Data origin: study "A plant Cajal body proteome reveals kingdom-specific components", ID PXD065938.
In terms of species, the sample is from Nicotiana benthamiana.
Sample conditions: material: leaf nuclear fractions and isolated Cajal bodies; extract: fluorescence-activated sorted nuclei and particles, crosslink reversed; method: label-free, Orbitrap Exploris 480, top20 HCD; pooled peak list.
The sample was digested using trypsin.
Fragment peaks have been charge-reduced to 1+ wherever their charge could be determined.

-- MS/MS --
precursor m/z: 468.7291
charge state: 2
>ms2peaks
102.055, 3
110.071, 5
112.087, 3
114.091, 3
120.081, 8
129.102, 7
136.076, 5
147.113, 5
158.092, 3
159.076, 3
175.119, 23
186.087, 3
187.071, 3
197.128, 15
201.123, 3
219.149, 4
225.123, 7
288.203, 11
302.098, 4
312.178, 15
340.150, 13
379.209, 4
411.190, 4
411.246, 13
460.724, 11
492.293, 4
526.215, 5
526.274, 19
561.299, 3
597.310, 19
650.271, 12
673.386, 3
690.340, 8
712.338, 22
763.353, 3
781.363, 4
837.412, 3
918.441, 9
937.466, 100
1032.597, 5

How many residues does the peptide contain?
Its length is 8 residues.

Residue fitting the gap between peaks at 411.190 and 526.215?
The spacing of 115.025 matches aspartate (D), whose residue mass is 115.027.

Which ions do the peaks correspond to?
110.071: H immonium, 112.087: R-NH3 immonium, 158.092: y1-NH3+, 159.076: int. DA-CO, 175.119: y1+, 187.071: int. DA, 197.128: a2+, 225.123: b2+, 302.098: int. DAD, 312.178: y2+, 340.150: b3+, 411.190: b4+, 411.246: y3+, 526.215: b5+, 526.274: y4+, 597.310: y5+, 712.338: y6+

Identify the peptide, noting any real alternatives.
[Gln->pyro-Glu]-QLDADVHR
Estimated confidence: high

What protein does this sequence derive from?
60S ribosomal protein L5 (LOC104218989, A0A1U7VZU9, Nicotiana sylvestris), residues 188 to 195; it is shared, with other genes numbering 5.

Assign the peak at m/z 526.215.
The signal at m/z 526.215 corresponds to b5+, namely the first 5 residues (QLDAD), charge 1+.

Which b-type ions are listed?
b2, b3, b4 and b5.

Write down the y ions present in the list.
y1, y2, y3, y4, y5 and y6.